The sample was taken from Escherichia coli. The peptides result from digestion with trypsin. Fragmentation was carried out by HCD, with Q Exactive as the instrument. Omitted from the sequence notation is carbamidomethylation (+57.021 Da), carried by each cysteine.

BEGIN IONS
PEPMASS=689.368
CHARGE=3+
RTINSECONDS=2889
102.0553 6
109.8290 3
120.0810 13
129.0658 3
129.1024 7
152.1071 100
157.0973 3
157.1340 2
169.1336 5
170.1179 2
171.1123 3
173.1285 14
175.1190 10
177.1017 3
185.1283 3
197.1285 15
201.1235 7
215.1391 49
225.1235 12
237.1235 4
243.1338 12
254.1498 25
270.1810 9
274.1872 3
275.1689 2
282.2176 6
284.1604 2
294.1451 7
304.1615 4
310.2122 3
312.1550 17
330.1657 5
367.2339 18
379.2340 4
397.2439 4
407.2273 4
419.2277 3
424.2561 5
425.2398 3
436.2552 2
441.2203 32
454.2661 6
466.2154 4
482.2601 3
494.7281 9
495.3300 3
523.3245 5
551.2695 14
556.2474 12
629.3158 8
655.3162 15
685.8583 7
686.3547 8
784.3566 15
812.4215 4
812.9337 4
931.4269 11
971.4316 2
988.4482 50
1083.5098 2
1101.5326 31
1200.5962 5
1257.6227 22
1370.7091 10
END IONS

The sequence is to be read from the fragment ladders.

The precursor's neutral mass is 2065.082 Da, given m/z 689.368 and charge 3+.

y series, read from the C-terminus, beginning at water plus a proton (19.018):
y1 175.1190: +156.1012 = R
y2 304.1615: +129.0425 = E
y3 441.2203: +137.0588 = H
y4 556.2474: +115.0271 = D
y5 655.3162: +99.0688 = V
y6 784.3566: +129.0404 = E
y7 931.4269: +147.0703 = F
y8 988.4482: +57.0213 = G
y9 1101.5326: +113.0844 = L/I
y10 1200.5962: +99.0636 = V
y11 1257.6227: +57.0265 = G
y12 1370.7091: +113.0864 = L/I
From the last y ion up to MH+: 695.38 = a gap, not read here

The b series goes from the N-terminus, and its starting value is a proton (1.007):
b2 243.1338: +242.1265 = a gap (could be E + L/I, or K + N, in either order)
b3 330.1657: +87.0319 = S

Between the cleavages of b 330.1657 and y 1370.7091, by the precursor mass: 366.22 = a gap, not read here

What the steps support is [gap 242.1265]S[gap 366.22]LGVLGFEVDHER; they leave the rest open. L is written for L/I.

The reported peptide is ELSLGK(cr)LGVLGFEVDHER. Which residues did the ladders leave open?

EL accounts for the 242.1265 gap (calc. 242.127).
LGK(cr) accounts for the 366.22 gap (calc. 366.227).
Calculated mass 2065.084 Da; observed 2065.082 Da.

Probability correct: 99%
Ions assigned: 175.1190 -> y1 | 304.1615 -> y2 | 441.2203 -> y3 | 556.2474 -> y4 | 655.3162 -> y5 | 784.3566 -> y6 | 931.4269 -> y7 | 466.2154 -> y7^2+ | 988.4482 -> y8 | 494.7281 -> y8^2+ | 1101.5326 -> y9 | 551.2695 -> y9^2+ | 1200.5962 -> y10 | 1257.6227 -> y11 | 629.3158 -> y11^2+ | 1370.7091 -> y12 | 685.8583 -> y12^2+ | 812.4215 -> y14^2+ | 243.1338 -> b2 | 330.1657 -> b3 | 225.1235 -> b2-H2O | 312.1550 -> b3-H2O | 425.2398 -> b4-H2O | 482.2601 -> b5-H2O | 102.0553 -> a1 | 215.1391 -> a2 | 129.1024 -> internal GV-CO | 157.0973 -> internal GV | 171.1123 -> internal LG | 173.1285 -> internal LS-CO | 201.1235 -> internal LS | 254.1498 -> internal GK(cr) | 270.1810 -> internal LGV | 282.2176 -> internal K(cr)L-CO | 310.2122 -> internal K(cr)L | 367.2339 -> internal LGK(cr) | 424.2561 -> internal GK(cr)LG | 454.2661 -> internal SLGK(cr) | 120.0810 -> imm(F) | 686.3547 -> y12^2+ isotope